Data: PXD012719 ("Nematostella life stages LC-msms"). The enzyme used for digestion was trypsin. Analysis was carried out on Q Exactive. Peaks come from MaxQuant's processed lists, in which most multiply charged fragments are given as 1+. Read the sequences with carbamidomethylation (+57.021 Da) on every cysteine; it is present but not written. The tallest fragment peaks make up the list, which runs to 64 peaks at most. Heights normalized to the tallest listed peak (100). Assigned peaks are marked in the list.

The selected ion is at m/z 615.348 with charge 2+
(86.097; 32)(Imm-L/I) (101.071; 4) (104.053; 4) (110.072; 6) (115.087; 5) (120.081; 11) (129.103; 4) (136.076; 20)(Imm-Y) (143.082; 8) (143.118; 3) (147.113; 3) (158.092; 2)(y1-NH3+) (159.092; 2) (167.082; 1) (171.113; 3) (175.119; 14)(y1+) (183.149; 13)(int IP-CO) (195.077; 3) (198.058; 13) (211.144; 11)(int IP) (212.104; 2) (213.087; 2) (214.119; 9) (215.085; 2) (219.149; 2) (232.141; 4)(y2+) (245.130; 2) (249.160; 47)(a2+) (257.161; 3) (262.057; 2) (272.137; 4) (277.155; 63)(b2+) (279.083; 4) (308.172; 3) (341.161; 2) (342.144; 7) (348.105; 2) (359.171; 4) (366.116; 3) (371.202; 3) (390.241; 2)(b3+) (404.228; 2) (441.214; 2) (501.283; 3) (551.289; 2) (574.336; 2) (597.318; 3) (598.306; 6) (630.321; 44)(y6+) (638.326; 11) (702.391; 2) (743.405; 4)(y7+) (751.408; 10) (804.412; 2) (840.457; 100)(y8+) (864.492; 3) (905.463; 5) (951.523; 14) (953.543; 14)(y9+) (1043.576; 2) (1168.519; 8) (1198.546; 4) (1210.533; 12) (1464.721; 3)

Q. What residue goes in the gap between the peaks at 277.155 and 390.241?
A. Observed 113.086, residue mass 113.084, matched to leucine or isoleucine (L/I).

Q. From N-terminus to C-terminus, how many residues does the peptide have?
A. It has 11 residues.

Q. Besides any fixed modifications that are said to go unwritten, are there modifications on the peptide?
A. No, nothing to report.

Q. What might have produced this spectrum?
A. IYIPLPTAEGR
Assignment confidence: 99%

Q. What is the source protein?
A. Katanin p60 ATPase-containing subunit A1 (KATNA1, A7RMS0), residues 370 to 380.

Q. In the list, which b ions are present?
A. b2 and b3.

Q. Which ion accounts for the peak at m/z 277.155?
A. The signal at m/z 277.155 is annotated b2+: the first 2 residues (IY), charge 1+.